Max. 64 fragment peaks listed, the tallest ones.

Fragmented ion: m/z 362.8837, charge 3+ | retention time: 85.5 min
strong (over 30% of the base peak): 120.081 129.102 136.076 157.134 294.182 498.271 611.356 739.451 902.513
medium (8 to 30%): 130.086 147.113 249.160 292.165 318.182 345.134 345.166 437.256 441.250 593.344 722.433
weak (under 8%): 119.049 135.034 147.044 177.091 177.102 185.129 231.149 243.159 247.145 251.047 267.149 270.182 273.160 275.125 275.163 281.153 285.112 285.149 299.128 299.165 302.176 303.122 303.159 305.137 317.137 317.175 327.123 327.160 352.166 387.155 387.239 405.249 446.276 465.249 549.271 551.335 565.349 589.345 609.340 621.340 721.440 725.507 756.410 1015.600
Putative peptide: ALYKLGFFK [confident]
Calculated mass: 1085.6274 Da
Precursor error: +1.8 ppm
Explained intensity: 75%
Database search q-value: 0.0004
From protein: Integrin alpha-M (ITGAM, P11215)
Taxon: Homo sapiens
Stretches of unproven order: none
Marked peaks:
120.081 → immonium F
129.102 → y1-18
130.086 → y1-17
136.076 → immonium Y
147.113 → y1
157.134 → a2
185.129 → b2
292.165 → internal YK
294.182 → y2
318.182 → internal LGF
352.166 → internal GFF
405.249 → internal LYK
441.250 → y3
446.276 → internal KLGF
465.249 → internal LGFF
498.271 → y4
611.356 → y5
739.451 → y6
902.513 → y7
1015.600 → y8

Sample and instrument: Taxon: Homo sapiens. Experimental condition: material: primary tumor tissue (colon); clinical group: colorectal adenocarcinoma; extract: HLA class I peptides (W6/32 immunoprecipitation). The workflow contained no protease digestion step. Instrument: Orbitrap Ascend.